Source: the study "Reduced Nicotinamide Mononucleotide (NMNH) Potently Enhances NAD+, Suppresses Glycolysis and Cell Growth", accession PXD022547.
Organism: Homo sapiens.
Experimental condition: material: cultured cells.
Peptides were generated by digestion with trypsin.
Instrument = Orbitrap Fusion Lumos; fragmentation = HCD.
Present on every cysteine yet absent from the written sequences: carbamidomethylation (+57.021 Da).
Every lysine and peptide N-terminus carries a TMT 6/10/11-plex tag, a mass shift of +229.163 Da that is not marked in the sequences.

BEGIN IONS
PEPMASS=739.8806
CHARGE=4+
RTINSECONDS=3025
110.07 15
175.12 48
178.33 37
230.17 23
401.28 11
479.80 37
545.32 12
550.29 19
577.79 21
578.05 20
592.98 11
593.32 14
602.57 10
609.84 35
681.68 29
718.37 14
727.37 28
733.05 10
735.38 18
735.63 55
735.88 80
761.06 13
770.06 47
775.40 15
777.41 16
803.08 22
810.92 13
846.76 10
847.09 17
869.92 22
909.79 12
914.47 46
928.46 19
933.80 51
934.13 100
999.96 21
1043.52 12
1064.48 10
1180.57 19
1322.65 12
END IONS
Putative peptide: EKLEMEMEAARHEHQVMLMR
How sure: 0.99
Close rivals: none
Mods: only the fixed ones
Molecular formula: C119[13C]8H212N34[15N]2O36S4
Theoretical neutral mass: 2955.4957 Da
Bonds covered: 14 of 19
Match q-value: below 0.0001
Species: Homo sapiens
Measured neutral mass: 2955.493 Da
Order taken from the database: E1-L3, M7-A9, L18-M19
Fragment matches:
m/z 735.88: p-NH3 4+ isotope
m/z 735.63: p-NH3 4+
m/z 175.12: y1
m/z 770.06: b15 3+
m/z 914.47: y7
m/z 479.80: b4 2+
m/z 609.84: b6 2+
m/z 681.68: b13 3+
m/z 727.37: b14 3+
m/z 230.17: tag ion
m/z 869.92: y14 2+
m/z 803.08: b16 3+
m/z 999.96: y16 2+
m/z 550.29: y4
m/z 1180.57: y9
m/z 735.38: p-H2O 4+
m/z 847.09: b17 3+ isotope
m/z 777.41: y6
m/z 775.40: b9 2+
m/z 110.07: immonium H
m/z 593.32: b11 3+ isotope
m/z 810.92: b10 2+
m/z 545.32: b5 2+
m/z 1043.52: y8
m/z 592.98: b11 3+
m/z 846.76: b17 3+
m/z 1064.48: y17 2+